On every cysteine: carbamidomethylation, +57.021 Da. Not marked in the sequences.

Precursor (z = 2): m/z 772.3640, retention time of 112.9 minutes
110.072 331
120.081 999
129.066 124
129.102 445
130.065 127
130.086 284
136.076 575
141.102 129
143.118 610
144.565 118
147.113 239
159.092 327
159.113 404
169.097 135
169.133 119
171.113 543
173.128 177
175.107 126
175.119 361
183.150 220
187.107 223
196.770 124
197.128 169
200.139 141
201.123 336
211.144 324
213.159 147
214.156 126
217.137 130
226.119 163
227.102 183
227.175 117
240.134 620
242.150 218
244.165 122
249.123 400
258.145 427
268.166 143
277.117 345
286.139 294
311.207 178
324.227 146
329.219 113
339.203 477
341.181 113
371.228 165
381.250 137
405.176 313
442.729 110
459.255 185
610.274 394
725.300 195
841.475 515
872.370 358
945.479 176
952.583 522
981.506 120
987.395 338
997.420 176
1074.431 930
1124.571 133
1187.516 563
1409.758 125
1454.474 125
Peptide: AVSVLSDFDFCQR
P(correct): 99%
PTMs: only the fixed ones | Calculated monoisotopic mass: 1542.7137 Da | Share of listed intensity explained: 38% | Bond coverage: 9 of 12 | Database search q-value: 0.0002 | Stretches of unproven order: A1-V2, F10-Q12
Peaks accounted for: 175.12 is y1, 610.27 is y4, 725.30 is y5, 872.37 is y6, 987.40 is y7, 1074.43 is y8, 1187.52 is y9, 171.11 is b2, 258.15 is b3, 240.13 is b3-H2O, 339.20 is b4-H2O, 143.12 is a2, 120.08 is Imm-F

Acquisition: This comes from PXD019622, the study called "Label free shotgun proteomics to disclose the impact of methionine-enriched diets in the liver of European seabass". The analysed material came from Dicentrarchus labrax. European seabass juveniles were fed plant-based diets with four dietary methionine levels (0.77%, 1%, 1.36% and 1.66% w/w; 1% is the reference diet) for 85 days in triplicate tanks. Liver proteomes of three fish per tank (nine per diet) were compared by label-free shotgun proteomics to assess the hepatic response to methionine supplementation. Sample conditions: material: liver; time: 85 days of feeding. The digestion used trypsin. Mass spectrometer used: Q Exactive.